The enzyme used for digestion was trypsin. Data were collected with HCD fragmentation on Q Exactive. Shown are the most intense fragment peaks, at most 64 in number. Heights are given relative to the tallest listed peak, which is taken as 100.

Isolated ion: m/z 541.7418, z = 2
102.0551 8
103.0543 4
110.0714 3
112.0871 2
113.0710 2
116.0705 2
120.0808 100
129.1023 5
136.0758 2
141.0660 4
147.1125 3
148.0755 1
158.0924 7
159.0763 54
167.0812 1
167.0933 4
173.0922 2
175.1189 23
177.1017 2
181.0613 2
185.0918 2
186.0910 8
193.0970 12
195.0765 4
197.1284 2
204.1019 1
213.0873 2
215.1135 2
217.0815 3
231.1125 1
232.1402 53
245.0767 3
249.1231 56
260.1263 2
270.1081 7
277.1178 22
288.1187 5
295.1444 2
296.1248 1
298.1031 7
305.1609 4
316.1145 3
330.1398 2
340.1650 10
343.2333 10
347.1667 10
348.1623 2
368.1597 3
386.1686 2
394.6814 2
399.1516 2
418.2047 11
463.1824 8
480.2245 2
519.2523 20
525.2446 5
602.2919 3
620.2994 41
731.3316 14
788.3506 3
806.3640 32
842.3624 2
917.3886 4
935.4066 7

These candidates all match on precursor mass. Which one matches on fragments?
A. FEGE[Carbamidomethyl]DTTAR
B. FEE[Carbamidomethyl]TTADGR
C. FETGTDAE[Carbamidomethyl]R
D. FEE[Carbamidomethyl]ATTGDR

The answer is B.

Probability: 0.90
Peak identities: 175.1189: y1 +R, 232.1402: y2 +G, 347.1667: y3 +D, 418.2047: y4 +A, 519.2523: y5 +T, 260.1263: y5++, 620.2994: y6 +T, 806.3640: y7 +E[Carbamidomethyl], 935.4066: y8 +E, 277.1178: b2 +FE, 463.1824: b3 +E[Carbamidomethyl], 158.0924: y1-NH3, 215.1135: y2-NH3, 330.1398: y3-NH3, 602.2919: y6-H2O, 788.3506: y7-H2O, 394.6814: y7-H2O++, 917.3886: y8-H2O, 249.1231: a2, 173.0922: TA internal, 270.1081: E[Carbamidomethyl]T-H2O internal, 288.1187: E[Carbamidomethyl]T internal, 298.1031: EE[Carbamidomethyl]-H2O internal, 316.1145: EE[Carbamidomethyl] internal, 102.0551: imm(E), 112.0871: imm(R-NH3), 120.0808: imm(F)